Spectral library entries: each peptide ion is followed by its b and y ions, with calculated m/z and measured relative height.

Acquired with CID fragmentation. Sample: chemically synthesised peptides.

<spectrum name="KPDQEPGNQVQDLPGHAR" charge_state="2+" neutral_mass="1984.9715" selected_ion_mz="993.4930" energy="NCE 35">
<MZ>650.373 929.446 1388.703 1336.613 880.919 537.289 1645.804 598.283 1449.697 694.855 893.459 823.406 765.400 560.797 695.336 1517.745 341.182 906.437 1093.527 1120.586 1760.831 1811.867 866.400 1221.586 1234.629 440.236 469.241 752.357 1291.650 383.215 497.733 802.389 1740.830 496.767 611.297 773.878 870.919</MZ>
<rel>1.00 0.89 0.84 0.81 0.44 0.32 0.21 0.19 0.19 0.15 0.15 0.13 0.12 0.07 0.06 0.06 0.05 0.05 0.05 0.05 0.05 0.05 0.04 0.04 0.04 0.03 0.03 0.03 0.03 0.02 0.02 0.02 0.02 0.01 0.01 0.01 0.01</rel>
<ann>"y6" "y17++" "y13" "b12" "y16++" "y5" "y15" "b5" "b13" "y13++" "y8" "y15++" "y7" "y10++" "b6" "y14" "b3" "b17++" "b10" "y10" "y16" "b17" "b8" "b11" "y11" "y4" "b4" "b7" "y12" "y3" "b9++" "b15++" "b16" "y9++" "b11++" "b14++" "b16++"</ann>
</spectrum>

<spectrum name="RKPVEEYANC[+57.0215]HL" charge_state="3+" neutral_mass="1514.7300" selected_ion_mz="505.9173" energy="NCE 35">
<MZ>453.692 614.271 487.259 543.234 777.335 451.740 624.296 481.325 610.367 429.191 370.208 544.280 692.825 739.410 389.171 269.161 616.274 906.377 305.687 680.322 241.166 285.203 307.639 272.121 382.256 567.748 518.214 1035.420 215.099 902.473</MZ>
<rel>1.00 0.51 0.48 0.32 0.29 0.28 0.27 0.23 0.21 0.19 0.18 0.16 0.15 0.13 0.11 0.10 0.10 0.09 0.07 0.05 0.04 0.04 0.04 0.03 0.03 0.03 0.02 0.02 0.01 0.01</rel>
<ann>"y7++" "y5" "b8++" "y4" "y6" "b7++" "b10++" "b4" "b5" "y3" "b6++" "b9++" "b11++" "b6" "y6++" "y2" "y10++" "y7" "b5++" "y11++" "b4++" "b2" "y5++" "y4++" "b3" "y9++" "y8++" "y8" "y3++" "b7"</ann>
</spectrum>

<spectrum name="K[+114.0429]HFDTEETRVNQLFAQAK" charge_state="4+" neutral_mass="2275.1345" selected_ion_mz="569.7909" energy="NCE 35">
<MZ>800.379 533.922 564.314 551.744 702.883 417.246 638.362 736.350 856.921 677.398 678.673 436.698 501.220 679.328 545.621 767.405 629.794 642.299 282.661 491.236 527.273 620.639 743.347 644.318 710.684 817.928 339.203 346.208 372.177 380.204 420.199 468.925 511.939 587.838 805.457 218.150 321.653 453.221 460.253 632.987 872.390 214.771 334.482 403.232 425.910 583.964</MZ>
<rel>1.00 0.77 0.38 0.23 0.21 0.20 0.14 0.14 0.13 0.12 0.12 0.11 0.11 0.08 0.07 0.07 0.06 0.06 0.05 0.05 0.05 0.05 0.05 0.04 0.04 0.04 0.03 0.03 0.03 0.03 0.03 0.03 0.03 0.03 0.03 0.02 0.02 0.02 0.02 0.02 0.02 0.01 0.01 0.01 0.01 0.01</rel>
<ann>"b12++" "b12+++" "y5" "b8++" "y12++" "y4" "y11++" "b11++" "b13++" "y6" "y17+++" "b6++" "b7++" "b10++" "y14+++" "y13++" "b9++" "b4" "y5++" "b11+++" "b3" "b14+++" "b5" "b15+++" "b17+++" "y14++" "y6++" "y3" "b5++" "b2" "b9+++" "y12+++" "y13+++" "y10++" "y7" "y2" "b4++" "b10+++" "y8++" "y16+++" "b6" "b4+++" "b7+++" "y7++" "y11+++" "y15+++"</ann>
</spectrum>

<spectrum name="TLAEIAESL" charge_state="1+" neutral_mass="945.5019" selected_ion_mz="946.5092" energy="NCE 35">
<MZ>815.415 728.383 599.340 528.303 732.377 661.340 415.219 532.298 286.176 419.214</MZ>
<rel>1.00 0.85 0.31 0.18 0.11 0.07 0.06 0.06 0.01 0.01</rel>
<ann>"b8" "b7" "b6" "b5" "y7" "y6" "b4" "y5" "b3" "y4"</ann>
</spectrum>